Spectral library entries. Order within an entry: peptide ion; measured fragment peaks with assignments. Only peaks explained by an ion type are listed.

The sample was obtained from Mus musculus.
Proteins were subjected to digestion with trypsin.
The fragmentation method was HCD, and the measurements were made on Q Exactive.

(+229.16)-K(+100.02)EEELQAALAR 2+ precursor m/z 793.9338
112.087:11 = immonium R-NH3
158.092:30 = y1-NH3
175.119:99 = y1
185.129:13 = AL internal
229.129:25 = y2-NH3
230.170:100 = tag ion
242.150:20 = LQ internal
246.156:14 = y2
259.092:11 = EE internal
342.213:13 = y3-NH3
430.279:12 = y4
458.281:57 = b1
479.750:28 = b5^2
501.314:14 = y5
579.298:28 = b7^2
587.324:34 = b2
716.366:38 = b3
742.457:38 = y7
817.413:15 = a4
845.409:99 = b4
871.499:26 = y8
958.492:33 = b5
1000.542:22 = y9
1086.553:23 = b6
1129.589:14 = y10
1157.589:17 = b7
1228.626:22 = b8
Posterior probability: 90%